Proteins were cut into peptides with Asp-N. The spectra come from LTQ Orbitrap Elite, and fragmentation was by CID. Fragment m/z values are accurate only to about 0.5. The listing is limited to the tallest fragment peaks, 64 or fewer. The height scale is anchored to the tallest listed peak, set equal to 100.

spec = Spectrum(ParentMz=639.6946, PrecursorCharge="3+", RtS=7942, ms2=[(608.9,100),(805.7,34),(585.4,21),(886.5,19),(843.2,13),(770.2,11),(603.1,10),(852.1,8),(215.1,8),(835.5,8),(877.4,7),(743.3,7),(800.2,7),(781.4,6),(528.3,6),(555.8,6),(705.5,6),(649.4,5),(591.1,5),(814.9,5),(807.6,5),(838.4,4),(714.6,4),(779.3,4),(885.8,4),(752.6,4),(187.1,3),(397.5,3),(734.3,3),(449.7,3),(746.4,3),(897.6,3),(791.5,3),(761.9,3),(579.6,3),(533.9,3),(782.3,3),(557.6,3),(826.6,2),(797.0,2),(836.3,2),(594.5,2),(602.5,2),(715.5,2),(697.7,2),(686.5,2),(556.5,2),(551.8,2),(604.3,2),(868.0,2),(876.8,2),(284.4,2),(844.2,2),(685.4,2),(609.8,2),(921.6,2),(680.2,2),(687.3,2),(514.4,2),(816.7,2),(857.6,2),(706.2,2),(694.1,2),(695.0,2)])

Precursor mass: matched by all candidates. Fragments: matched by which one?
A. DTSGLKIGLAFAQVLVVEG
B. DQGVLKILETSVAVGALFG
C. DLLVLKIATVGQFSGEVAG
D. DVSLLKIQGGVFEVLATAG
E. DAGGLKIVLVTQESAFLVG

Option D. Matching the b and y ions to the spectrum gives 9 for A, 3 for B, 5 for C, 14 for D and 6 for E.

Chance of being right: 0.99
Peak labels: {"852.1": "y17++", "215.1": "b2", "528.3": "b5", "897.6": "b8", "843.2": "y17-H2O++", "187.1": "a2"}